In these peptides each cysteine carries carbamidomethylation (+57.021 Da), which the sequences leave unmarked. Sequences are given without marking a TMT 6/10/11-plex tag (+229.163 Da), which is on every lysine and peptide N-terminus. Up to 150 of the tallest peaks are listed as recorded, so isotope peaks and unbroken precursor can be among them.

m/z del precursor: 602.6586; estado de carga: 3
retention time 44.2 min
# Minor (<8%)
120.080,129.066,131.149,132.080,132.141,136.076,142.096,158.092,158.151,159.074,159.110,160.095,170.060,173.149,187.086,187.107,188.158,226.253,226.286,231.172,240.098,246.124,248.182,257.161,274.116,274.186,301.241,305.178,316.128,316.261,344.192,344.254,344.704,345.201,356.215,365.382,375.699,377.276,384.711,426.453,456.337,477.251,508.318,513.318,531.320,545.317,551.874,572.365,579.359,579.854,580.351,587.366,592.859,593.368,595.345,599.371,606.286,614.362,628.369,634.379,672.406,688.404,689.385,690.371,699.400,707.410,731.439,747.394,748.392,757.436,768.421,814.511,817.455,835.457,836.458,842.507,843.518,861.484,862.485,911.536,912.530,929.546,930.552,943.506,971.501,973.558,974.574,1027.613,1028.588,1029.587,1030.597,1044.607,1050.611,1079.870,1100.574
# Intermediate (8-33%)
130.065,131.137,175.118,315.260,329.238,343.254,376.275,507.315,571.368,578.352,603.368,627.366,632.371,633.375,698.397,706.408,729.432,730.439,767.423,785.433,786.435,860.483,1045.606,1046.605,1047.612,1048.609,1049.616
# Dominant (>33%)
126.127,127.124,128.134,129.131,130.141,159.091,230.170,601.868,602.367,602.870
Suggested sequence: VPSNASWEQAMK
Match confidence: 0.99
Modifications: only the fixed ones
Chemical formula: C74[13C]8H130N18[15N]2O23S
Calculated monoisotopic mass: 1804.9547 Da
Mass error: -0.4 ppm
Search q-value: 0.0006
Neutral mass: 1804.954 Da
Stretches of unproven order: P2-S3
Assigned peaks: 376.28 [y1], 507.32 [y2], 578.35 [y3], 706.41 [y4], 835.46 [y5], 329.24 [b1], 513.32 [b3], 627.37 [b4], 698.40 [b5], 785.43 [b6], 971.50 [b7], 1100.57 [b8], 688.40 [y4-H2O], 689.39 [y4-NH3], 345.20 [y4-NH3(2+)], 817.46 [y5-H2O], 767.42 [b6-H2O], 301.24 [a1], 599.37 [a4], 757.44 [a6], 159.09 [imm(W)], 230.17 [cleaved tag], 126.13 [tag reporter], 127.12 [tag reporter], 128.13 [tag reporter], 129.13 [tag reporter], 130.14 [tag reporter], 131.14 [tag reporter], 131.15 [tag reporter], 132.14 [tag reporter 13C], 160.10 [imm(W) 13C], 231.17 [cleaved tag 13C], 377.28 [y1 13C], 508.32 [y2 13C], 579.36 [y3 13C], 628.37 [b4 13C], 699.40 [b5 13C], 707.41 [y4 13C], 768.42 [b6-H2O 13C], 786.44 [b6 13C], 836.46 [y5 13C]

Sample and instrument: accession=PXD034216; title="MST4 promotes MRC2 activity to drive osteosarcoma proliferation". Sample: Homo sapiens. Sample conditions: strain: SaOS-2; material: osteosarcoma cells; tmt mix: MST4 overexpression and empty vector control, three replicates each. Digestion: trypsin. Instrument: Orbitrap Fusion (fragmentation by HCD).